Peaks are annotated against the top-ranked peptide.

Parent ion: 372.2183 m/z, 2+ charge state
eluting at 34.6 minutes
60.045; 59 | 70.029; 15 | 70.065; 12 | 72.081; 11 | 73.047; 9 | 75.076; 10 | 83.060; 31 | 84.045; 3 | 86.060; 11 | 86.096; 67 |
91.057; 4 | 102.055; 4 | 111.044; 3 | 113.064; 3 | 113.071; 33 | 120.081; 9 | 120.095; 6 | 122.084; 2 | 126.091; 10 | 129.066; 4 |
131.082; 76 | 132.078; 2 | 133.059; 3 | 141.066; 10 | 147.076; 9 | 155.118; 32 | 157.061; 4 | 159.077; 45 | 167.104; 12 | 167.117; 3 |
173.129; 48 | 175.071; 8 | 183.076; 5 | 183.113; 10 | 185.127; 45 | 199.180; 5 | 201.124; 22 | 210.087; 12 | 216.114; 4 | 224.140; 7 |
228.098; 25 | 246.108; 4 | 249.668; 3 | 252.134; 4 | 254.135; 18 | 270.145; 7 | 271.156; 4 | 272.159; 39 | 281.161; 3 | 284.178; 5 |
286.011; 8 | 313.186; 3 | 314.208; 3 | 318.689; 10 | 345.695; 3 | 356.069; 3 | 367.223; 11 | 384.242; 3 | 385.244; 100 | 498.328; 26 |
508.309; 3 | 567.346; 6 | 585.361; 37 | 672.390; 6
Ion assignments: 60.045 is imm S, 86.096 is imm L/I, 131.082 is a2, 141.066 is b2-H2O, 147.076 is internal SS-CO, 157.061 is internal SS-H2O, 159.077 is b2, 167.117 is y1-H2O, 173.129 is internal SL-CO, 175.071 is internal SS, 183.113 is internal SL-H2O, 185.127 is y1, 201.124 is internal SL, 228.098 is b3-H2O, 246.108 is b3, 249.668 is y4^2+, 272.159 is y2, 284.178 is y5-H2O^2+, 314.208 is internal SLL, 385.244 is y3, 498.328 is y4, 567.346 is y5-H2O, 585.361 is y5, 672.390 is y6
Candidate: ASSLLSR(+10) (prob. 99%)
Elemental formula: C24[13C]6H56N6[15N]4O11
Theoretical neutral mass: 742.4213 Da
Intensity explained: 66%
Protein match: Protein PRRC2A (PRRC2A, P48634)
Species: Homo sapiens

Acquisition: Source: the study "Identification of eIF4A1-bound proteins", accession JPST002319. The sample under study is from Homo sapiens. Recorded for this sample: strain: HEK293; material: cells; extract: streptavidin pulldown; silac mix: light naive cells vs heavy SBP-tagged eIF4A1-expressing cells. Protein digestion was performed with trypsin. MS used: Q Exactive.